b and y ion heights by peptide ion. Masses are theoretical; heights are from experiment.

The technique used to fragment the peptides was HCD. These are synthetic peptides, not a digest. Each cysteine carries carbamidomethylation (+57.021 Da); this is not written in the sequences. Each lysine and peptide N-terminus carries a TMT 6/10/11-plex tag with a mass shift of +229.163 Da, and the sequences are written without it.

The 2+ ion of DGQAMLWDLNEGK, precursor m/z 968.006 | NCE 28
(345.197,50%) b1
(376.276,14%) y1
(402.219,10%) b2
(433.297,68%) y2
(530.277,28%) b3
(562.340,18%) y3
(601.314,39%) b4
(602.332,6%) y8++
(676.383,29%) y4
(732.355,58%) b5
(789.467,100%) y5
(845.439,63%) b6
(904.494,44%) y6
(1031.518,27%) b7
(1090.573,52%) y7
(1146.545,85%) b8
(1203.657,34%) y8
(1259.629,14%) b9
(1334.698,21%) y9
(1373.672,10%) b10
(1405.735,17%) y10
(1502.715,22%) b11
(1590.815,21%) y12

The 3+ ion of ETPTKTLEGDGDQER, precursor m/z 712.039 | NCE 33
(175.119,34%) y1
(304.162,2%) y2
(359.213,25%) b1
(432.220,69%) y3
(460.260,20%) b2
(508.313,21%) b5++
(558.837,21%) b6++
(604.269,70%) y5
(615.379,27%) b7++
(658.361,3%) b4
(679.900,42%) b8++
(708.411,8%) b9++
(719.295,2%) y6
(738.878,7%) y11++
(765.924,100%) b10++
(776.317,19%) y7
(794.435,8%) b11++
(837.928,37%) y13++
(851.949,93%) b12++
(888.452,34%) y14++
(905.360,13%) y8
(915.978,16%) b13++
(980.499,33%) b14++
(1018.444,5%) y9
(1119.491,9%) y10

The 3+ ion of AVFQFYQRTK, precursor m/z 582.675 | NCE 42
(301.207,88%) b1
(317.216,6%) y3++
(376.276,50%) y1
(381.245,5%) y4++
(400.276,100%) b2
(462.777,5%) y5++
(477.323,55%) y2
(536.311,6%) y6++
(547.344,60%) b3
(600.340,6%) y7++
(633.424,4%) y3
(635.351,6%) b8++
(673.875,17%) y8++
(675.403,64%) b4
(723.409,13%) y9++
(761.483,4%) y4
(822.471,24%) b5
(924.546,6%) y5
(985.534,5%) b6
(1071.615,6%) y6
(1113.593,4%) b7
(1199.673,6%) y7
(1346.742,5%) y8

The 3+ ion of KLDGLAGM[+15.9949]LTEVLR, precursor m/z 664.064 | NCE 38
(175.119,12%) y1
(288.203,2%) y2
(294.218,5%) b1++
(350.760,4%) b2++
(387.271,3%) y3
(408.273,100%) b3++
(436.784,3%) b4++
(493.326,3%) b5++
(516.314,2%) y4
(528.845,4%) b6++
(557.355,5%) b7++
(587.428,1%) b1
(617.362,2%) y5
(630.873,2%) b8++
(730.446,2%) y6
(802.460,1%) b11++
(815.539,1%) b3
(1175.645,3%) y11

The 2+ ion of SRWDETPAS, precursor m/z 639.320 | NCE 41
(106.050,3%) y1
(177.087,5%) y2
(274.140,25%) y3
(317.202,5%) b1
(387.708,100%) b4++
(452.230,27%) b5++
(473.303,10%) b2
(502.754,12%) b6++
(551.280,9%) b7++
(586.799,4%) b8++
(659.383,4%) b3
(774.410,29%) b4
(903.452,19%) b5
(1004.500,8%) b6

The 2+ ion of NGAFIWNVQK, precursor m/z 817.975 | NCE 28
(344.213,31%) b1
(376.276,68%) y1
(401.235,14%) b2
(472.272,43%) b3
(504.334,60%) y2
(603.403,20%) y3
(619.340,66%) b4
(717.446,55%) y4
(732.424,93%) b5
(903.525,100%) y5
(918.503,33%) b6
(1016.609,37%) y6
(1032.546,31%) b7
(1131.615,36%) b8
(1163.677,36%) y7
(1234.715,7%) y8
(1259.673,22%) b9
(1291.736,26%) y9

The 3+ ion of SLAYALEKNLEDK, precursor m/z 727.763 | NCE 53
(317.202,100%) b1
(376.276,44%) y1
(430.286,68%) b2
(491.303,9%) y2
(501.323,86%) b3
(620.345,6%) y3
(664.387,39%) b4
(733.429,3%) y4
(735.424,22%) b5
(847.472,3%) y5
(848.508,6%) b6
(977.551,3%) b7

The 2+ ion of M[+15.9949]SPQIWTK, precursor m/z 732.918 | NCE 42
(376.276,100%) y1
(377.206,29%) b1
(464.238,13%) b2
(477.323,88%) y2
(663.403,93%) y3
(689.349,7%) b4
(776.487,27%) y4
(802.433,4%) b5
(904.545,6%) y5
(1001.598,36%) y6
(1088.630,9%) y7

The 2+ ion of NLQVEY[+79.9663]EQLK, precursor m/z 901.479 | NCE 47
(344.213,100%) b1
(376.276,36%) y1
(457.297,40%) b2
(489.360,12%) y2
(585.356,43%) b3
(617.418,5%) y3
(684.424,10%) b4
(746.461,3%) y4
(813.467,10%) b5
(1056.496,1%) b6

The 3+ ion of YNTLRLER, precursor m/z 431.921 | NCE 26
(175.119,50%) y1
(417.246,100%) y3
(507.276,25%) b2
(560.322,75%) b7++
(608.324,50%) b3

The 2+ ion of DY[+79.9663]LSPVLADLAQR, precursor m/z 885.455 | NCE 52
(175.119,55%) y1
(303.178,8%) y2
(345.197,100%) b1
(374.215,9%) y3
(487.299,38%) y4
(588.227,41%) b2
(602.326,3%) y5
(701.311,17%) b3
(786.447,2%) y7
(788.343,19%) b4
(885.396,2%) b5
(982.568,2%) y9
(984.464,5%) b6